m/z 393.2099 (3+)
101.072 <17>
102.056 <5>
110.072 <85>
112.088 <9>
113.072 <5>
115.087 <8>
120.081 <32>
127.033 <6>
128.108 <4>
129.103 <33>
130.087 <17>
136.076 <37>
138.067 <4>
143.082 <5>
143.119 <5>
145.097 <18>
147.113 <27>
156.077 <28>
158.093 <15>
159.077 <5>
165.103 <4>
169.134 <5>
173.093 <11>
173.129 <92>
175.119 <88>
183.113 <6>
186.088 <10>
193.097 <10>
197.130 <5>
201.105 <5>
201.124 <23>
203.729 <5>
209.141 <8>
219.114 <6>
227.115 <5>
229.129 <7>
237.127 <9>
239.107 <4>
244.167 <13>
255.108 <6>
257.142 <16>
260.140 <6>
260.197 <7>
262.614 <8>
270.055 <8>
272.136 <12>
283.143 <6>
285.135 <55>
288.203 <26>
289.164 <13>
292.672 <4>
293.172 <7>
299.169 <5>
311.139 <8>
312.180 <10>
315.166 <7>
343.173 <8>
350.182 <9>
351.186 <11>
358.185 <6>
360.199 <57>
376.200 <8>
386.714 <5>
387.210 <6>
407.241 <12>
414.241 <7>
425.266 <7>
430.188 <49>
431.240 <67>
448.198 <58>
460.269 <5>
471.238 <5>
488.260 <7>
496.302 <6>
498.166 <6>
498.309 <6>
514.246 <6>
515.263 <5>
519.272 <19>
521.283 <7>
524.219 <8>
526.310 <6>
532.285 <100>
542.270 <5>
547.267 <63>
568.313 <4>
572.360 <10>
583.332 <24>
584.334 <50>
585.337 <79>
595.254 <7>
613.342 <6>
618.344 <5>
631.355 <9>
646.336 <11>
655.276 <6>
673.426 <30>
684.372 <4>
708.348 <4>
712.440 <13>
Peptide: HFYVVTAANR
Estimated confidence: very strong
Molecular formula: C54H80N16O14; Theoretical neutral mass: 1176.6040 Da; Mass error: +3.3 ppm; Bond coverage: 8 of 9; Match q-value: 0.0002; Observed mass: 1176.608 Da; Order not shown by the fragments: H1-F2
Assignments: {"imm H": 110.072, "imm R-NH3": 112.088, "AA-CO internal": 115.087, "imm F": 120.081, "imm Y": 136.076, "AA internal": 143.082, "TA-CO internal": 145.097, "y1-NH3": 158.093, "TA internal": 173.093, "VT-CO internal": 173.129, "y1": 175.119, "VT-H2O internal": 183.113, "AN internal": 186.088, "VT internal": 201.124, "a2": 257.142, "y2-NH3": 272.136, "FY-CO internal": 283.143, "b2": 285.135, "y2": 289.164, "FY internal": 311.139, "y3-NH3": 343.173, "y3": 360.199, "p-H2O^3": 387.210, "b3-H2O": 430.188, "y4": 431.240, "b3": 448.198, "y5-NH3": 515.263, "a4": 519.272, "y5": 532.285, "b4": 547.267, "y6-H2O": 613.342, "a5": 618.344, "y6": 631.355, "b5": 646.336}

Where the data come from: The biological material was derived from Homo sapiens. SDS lysis, bead homogenisation, SP3 clean-up, trypsin/LysC digestion, StageTips; pooled peptide reference; nanoLC C18 200-min gradient; Q Exactive HF-X Top20 DDA (reference) or Orbitrap Fusion (individual samples); label-free. The sample: run type: pooled QC; method: Q Exactive HF-X, label-free data-dependent acquisition, unfractionated. The peptides result from digestion with trypsin. Which fragmentation method? HCD.